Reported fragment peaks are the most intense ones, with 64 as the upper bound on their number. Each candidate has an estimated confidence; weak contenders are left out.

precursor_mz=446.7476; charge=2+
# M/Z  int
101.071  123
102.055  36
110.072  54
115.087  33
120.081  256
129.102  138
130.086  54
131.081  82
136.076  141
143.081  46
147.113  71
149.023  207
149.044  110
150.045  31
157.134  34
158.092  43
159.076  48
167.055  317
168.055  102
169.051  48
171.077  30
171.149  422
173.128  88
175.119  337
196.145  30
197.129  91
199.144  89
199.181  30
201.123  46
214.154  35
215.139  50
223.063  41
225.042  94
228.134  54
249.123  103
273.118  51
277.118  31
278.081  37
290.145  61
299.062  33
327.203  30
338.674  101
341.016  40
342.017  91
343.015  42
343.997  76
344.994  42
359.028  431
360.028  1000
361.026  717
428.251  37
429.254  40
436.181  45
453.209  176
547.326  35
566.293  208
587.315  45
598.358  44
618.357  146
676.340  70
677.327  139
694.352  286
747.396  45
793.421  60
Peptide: VVQIYDR
ID confidence: 0.99
Mods: none; Formula: C40H65N11O12; Calculated monoisotopic mass: 891.4814 Da; Cleavages seen: 6 of 6; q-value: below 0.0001; Observed mass: 891.481 Da
Marked peaks:
ion	m/z
a2	171.149
y1	175.119
y5	694.352
y4	566.293
y3	453.209
imm Y	136.076
y5-NH3	677.327
imm Q	101.071
y5-H2O 2+	338.674
b2	199.144
y5-H2O	676.340
y2	290.145
y6	793.421
y2-NH3	273.118
y3-NH3	436.181
y1-NH3	158.092
b3	327.203

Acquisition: Organism: Drosophila melanogaster. The proteins had been digested by trypsin. MS/MS on Q Exactive, fragmentation by HCD.